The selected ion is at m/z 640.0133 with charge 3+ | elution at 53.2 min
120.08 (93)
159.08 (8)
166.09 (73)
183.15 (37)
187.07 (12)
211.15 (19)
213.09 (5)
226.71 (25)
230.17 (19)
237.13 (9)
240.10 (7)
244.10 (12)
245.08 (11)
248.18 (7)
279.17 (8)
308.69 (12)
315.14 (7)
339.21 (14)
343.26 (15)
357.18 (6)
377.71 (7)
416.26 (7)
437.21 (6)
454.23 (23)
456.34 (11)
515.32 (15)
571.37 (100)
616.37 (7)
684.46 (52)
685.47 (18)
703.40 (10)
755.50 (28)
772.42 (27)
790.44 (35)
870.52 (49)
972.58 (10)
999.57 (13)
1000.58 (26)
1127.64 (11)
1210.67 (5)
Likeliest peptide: (tmt)-LLDIADEQTPLQDAF (99%)
Modified residues: a TMT 6/10/11-plex tag on the N-terminus
Calculated monoisotopic mass: 1916.9934 Da
Error: +12.8 ppm
Protein: Cell division protein FtsZ homolog 1, chloroplastic (FTSZ1, Q42545)
Species: Arabidopsis thaliana
Neutral mass: 1917.018 Da
Peptide ends: one end was not made by the enzyme
Order not fixed by the main ion series: T9-D13
Matched peaks: b3 (571.37) | Imm-F (120.08) | y1 (166.09) | b4 (684.46) | b6 (870.52) | PL-CO internal (183.15) | b5 (755.50) | PLQD internal (454.23) | PL internal (211.15) | whole tag (230.17) | b4 13C (685.47) | b1 (343.26) | PLQ internal (339.21) | b7 (999.57) | QD internal (244.10) | AD internal (187.07) | DE internal (245.08) | b2 (456.34) | b8 (1127.64) | y2 (237.13) | AD-CO internal (159.08) | QDA internal (315.14) | LQD internal (357.18) | b9-H2O (1210.67)

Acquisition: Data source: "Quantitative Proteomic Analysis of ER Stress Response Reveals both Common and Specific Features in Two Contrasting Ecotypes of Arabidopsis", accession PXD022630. Sample origin: Arabidopsis thaliana. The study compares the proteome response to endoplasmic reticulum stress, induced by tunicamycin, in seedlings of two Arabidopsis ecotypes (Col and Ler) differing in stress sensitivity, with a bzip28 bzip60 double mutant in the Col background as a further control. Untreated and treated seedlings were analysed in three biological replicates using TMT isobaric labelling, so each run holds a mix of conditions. Conditions of this sample: material: whole seedlings. The digesting enzyme was trypsin. Instrument used: Q Exactive. Fragmentation used: HCD.